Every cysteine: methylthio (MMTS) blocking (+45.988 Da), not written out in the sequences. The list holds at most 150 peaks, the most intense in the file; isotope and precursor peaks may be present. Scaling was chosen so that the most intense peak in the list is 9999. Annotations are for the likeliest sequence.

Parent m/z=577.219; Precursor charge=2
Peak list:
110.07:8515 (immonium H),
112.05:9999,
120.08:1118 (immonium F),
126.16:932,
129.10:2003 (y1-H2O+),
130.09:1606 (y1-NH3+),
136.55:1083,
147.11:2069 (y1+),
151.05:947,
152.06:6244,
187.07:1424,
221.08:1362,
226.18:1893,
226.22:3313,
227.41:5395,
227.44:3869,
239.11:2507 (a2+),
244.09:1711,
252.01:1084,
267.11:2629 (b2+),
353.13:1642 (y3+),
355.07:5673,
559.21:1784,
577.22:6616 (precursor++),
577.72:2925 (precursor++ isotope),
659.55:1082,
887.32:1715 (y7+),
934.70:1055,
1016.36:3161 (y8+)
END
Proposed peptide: HEEFEEGCK
Assignment confidence: 99%
Mods: only the fixed ones
Elemental formula: C47H68N12O18S2
Matched intensity: 43%
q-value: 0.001

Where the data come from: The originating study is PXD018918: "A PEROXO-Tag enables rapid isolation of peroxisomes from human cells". The material is from Homo sapiens. Conditions of this sample: strain: HEK293T; material: whole-cell lysate; extract: none (whole-cell digest); pool: Control-PEROXO and HA-PEROXO cells combined, high pH fractionated. The proteins were cleaved with trypsin. Acquired on Q Exactive HF-X.